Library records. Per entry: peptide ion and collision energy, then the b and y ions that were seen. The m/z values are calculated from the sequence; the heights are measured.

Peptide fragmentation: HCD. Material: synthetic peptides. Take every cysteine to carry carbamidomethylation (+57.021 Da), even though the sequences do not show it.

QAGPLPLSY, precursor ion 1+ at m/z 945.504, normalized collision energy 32
182.081 1 y(1)
200.103 11 b(2)
257.124 7 b(3)
269.113 20 y(2)
354.177 8 b(4)
382.197 6 y(3)
467.261 16 b(5)
479.250 100 y(4)
564.314 4 b(6)
592.334 3 y(5)
677.398 3 b(7)
689.387 3 y(6)
746.408 6 y(7)
764.430 3 b(8)

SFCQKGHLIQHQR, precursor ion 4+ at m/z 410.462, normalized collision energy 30
175.119 26 y(1)
220.622 8 y(3) 2+
235.108 11 b(2)
284.651 5 y(4) 2+
303.178 27 y(2)
311.179 5 y(7) 3+
341.193 8 y(5) 2+
397.735 16 y(6) 2+
415.571 2 y(10) 3+
440.236 45 y(3)
466.265 11 y(7) 2+
468.914 61 y(11) 3+
479.732 2 b(8) 2+
494.775 21 y(8) 2+
517.937 11 y(12) 3+
558.823 29 y(9) 2+
568.295 100 y(4)
622.852 5 y(10) 2+
681.379 40 y(5)
702.867 6 y(11) 2+
794.463 16 y(6)
931.522 3 y(7)
988.544 6 y(8)

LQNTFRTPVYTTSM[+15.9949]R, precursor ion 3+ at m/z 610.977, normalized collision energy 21
242.150 30 b(2)
356.193 4 b(3)
387.676 4 y(6) 2+
409.186 2 y(3)
431.233 4 b(7) 2+
457.241 2 b(4)
485.737 6 y(8) 2+
510.234 6 y(4)
529.293 11 b(9) 2+
610.825 47 b(10) 2+
614.311 4 y(10) 2+
661.349 4 b(11) 2+
687.845 9 y(11) 2+
738.369 13 y(12) 2+
774.345 15 y(6)
795.391 100 y(13) 2+
859.420 6 y(14) 2+
861.458 2 b(7)
1057.579 4 b(9)

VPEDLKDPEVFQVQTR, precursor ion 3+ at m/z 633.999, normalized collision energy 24
175.119 7 y(1)
197.128 21 b(2)
276.167 10 y(2)
316.180 7 y(5) 2+
326.171 14 b(3)
389.714 41 y(6) 2+
399.206 3 b(7) 2+
404.225 45 y(3)
439.248 10 y(7) 2+
441.198 10 b(4)
503.294 72 y(4)
512.253 69 b(9) 2+
552.296 31 y(9) 2+
554.282 10 b(5)
561.787 59 b(10) 2+
631.352 90 y(5)
635.322 31 b(11) 2+
673.857 10 y(11) 2+
682.377 7 b(6)
699.351 34 b(12) 2+
730.399 17 y(12) 2+
748.885 10 b(13) 2+
778.421 100 y(6)
787.912 24 y(13) 2+
797.404 17 b(7)
852.434 65 y(14) 2+
877.489 28 y(7)
900.960 55 y(15) 2+
1023.499 24 b(9)
1103.584 10 y(9)
1122.568 17 b(10)
1218.611 7 y(10)
1269.636 3 b(11)

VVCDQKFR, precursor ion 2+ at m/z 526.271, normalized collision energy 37
175.119 56 y(1)
199.144 16 b(2)
289.674 2 y(4) 2+
322.187 14 y(2)
347.188 2 y(5) 2+
359.175 2 b(3)
427.203 43 y(6) 2+
450.282 11 y(3)
476.737 19 y(7) 2+
578.341 42 y(4)
693.368 33 y(5)
853.398 100 y(6)
952.467 14 y(7)

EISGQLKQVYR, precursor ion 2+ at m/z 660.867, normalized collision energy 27
175.119 14 y(1)
243.134 14 b(2)
330.166 3 b(3)
338.182 10 y(2)
437.251 10 y(3)
467.777 3 y(7) 2+
496.288 19 y(8) 2+
515.246 8 b(5)
539.804 100 y(9) 2+
565.309 28 y(4)
596.346 18 y(10) 2+
628.330 7 b(6)
693.404 35 y(5)
806.488 30 y(6)
884.484 5 b(8)
934.547 9 y(7)
983.552 4 b(9)
991.568 18 y(8)
1078.600 65 y(9)

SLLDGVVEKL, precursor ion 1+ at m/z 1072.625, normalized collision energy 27
260.197 28 y(2)
389.239 23 y(3)
429.234 12 b(4)
486.256 24 b(5)
488.308 67 y(4)
585.324 100 b(6)
587.376 11 y(5)
644.398 63 y(6)
684.393 49 b(7)
759.425 25 y(7)
813.435 47 b(8)
872.509 17 y(8)
941.530 23 b(9)

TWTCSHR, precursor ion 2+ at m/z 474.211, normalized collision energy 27
175.119 23 y(1)
288.134 27 b(2)
312.178 1 y(2)
330.648 5 y(5) 2+
389.182 1 b(3)
399.210 6 y(3)
423.687 12 y(6) 2+
559.241 19 y(4)
660.288 100 y(5)
846.368 4 y(6)

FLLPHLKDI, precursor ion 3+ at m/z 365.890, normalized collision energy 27
132.102 6 y(1)
247.129 4 y(2)
261.160 12 b(2)
313.187 39 y(5) 2+
361.713 100 y(6) 2+
375.224 15 y(3)
418.255 13 y(7) 2+
474.797 3 y(8) 2+
488.308 20 y(4)
625.367 27 y(5)
722.420 59 y(6)
835.504 5 y(7)

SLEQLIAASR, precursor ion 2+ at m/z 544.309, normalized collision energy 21
175.119 6 y(1)
201.123 49 b(2)
262.151 23 y(2)
330.166 28 b(3)
333.188 37 y(3)
379.730 6 y(7) 2+
404.225 96 y(4)
444.251 56 y(8) 2+
458.225 26 b(4)
500.793 5 y(9) 2+
517.309 100 y(5)
571.309 50 b(5)
630.393 51 y(6)
684.393 30 b(6)
755.430 14 b(7)
758.452 53 y(7)
826.467 10 b(8)
887.495 59 y(8)
913.499 2 b(9)